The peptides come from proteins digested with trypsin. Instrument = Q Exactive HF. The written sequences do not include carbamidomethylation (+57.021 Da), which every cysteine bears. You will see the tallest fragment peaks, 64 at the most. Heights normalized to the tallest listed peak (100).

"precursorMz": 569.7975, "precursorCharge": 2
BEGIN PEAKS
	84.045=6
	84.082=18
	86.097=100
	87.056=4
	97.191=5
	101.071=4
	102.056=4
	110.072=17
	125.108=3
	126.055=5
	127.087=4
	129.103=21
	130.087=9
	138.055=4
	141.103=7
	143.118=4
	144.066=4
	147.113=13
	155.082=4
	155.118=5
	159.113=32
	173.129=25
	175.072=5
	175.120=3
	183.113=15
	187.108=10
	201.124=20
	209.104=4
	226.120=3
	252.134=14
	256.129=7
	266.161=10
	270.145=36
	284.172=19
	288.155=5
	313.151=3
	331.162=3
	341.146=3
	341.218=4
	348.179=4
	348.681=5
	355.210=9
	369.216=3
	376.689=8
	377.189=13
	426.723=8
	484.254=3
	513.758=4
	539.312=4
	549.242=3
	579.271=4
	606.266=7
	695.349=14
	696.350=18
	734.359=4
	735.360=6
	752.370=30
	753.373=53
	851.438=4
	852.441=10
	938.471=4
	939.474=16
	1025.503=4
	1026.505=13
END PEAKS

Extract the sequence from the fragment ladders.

Since the precursor at m/z 569.7975 has charge 2+, its neutral mass is 1137.580 Da.

In the y series, reading runs from the C-terminus and begins at water plus a proton (19.018):
y1 147.113: +128.095 = K
y2 284.172: +137.059 = H
y3 355.210: +71.038 = A
y4 484.254: +129.044 = E
y6 695.349: +211.095 = a gap consistent with N + P
y7 752.370: +57.021 = G
y8 851.438: +99.068 = V
y9 938.471: +87.033 = S
y10 1025.503: +87.032 = S
Subtracting the last y ion from MH+: 113.08 = L/I

b ladder (N-terminus first), start = proton (1.007):
b2 201.124: +200.117 = a gap consistent with L/I + S, or T + V
b3 288.155: +87.031 = S

Together the steps give LSSVG<gap 211.095>EAHK, with each open stretch written as its mass. L stands for leucine or isoleucine, which have the same mass.

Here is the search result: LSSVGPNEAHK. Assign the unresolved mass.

211.095: PN, 211.096 by calculation
Whole peptide: calculated 1137.578 Da, measured 1137.580.

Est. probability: 0.99
Peak annotations:
mz,ion
86.097,imm. L/I
270.145,b3-H2O
159.113,internal-SV-CO
752.370,y7
173.129,a2
129.103,y1-H2O
201.124,b2
284.172,y2
84.082,imm. K-NH3
110.072,imm. H
183.113,b2-H2O
695.349,y6
147.113,y1
266.161,y2-H2O
187.108,internal-SV
130.087,y1-NH3
355.210,y3
376.689,y7++
84.045,imm. E-H2O
175.072,internal-SS
288.155,b3
127.087,internal-GP-CO
209.104,internal-AH
938.471,y9
348.179,y6++
734.359,y7-H2O
155.082,internal-GP
851.438,y8
87.056,imm. N
1025.503,y10
102.056,imm. E
369.216,b4-H2O
484.254,y4
549.242,internal-PNEAH
341.146,internal-PNE
331.162,internal-SSVG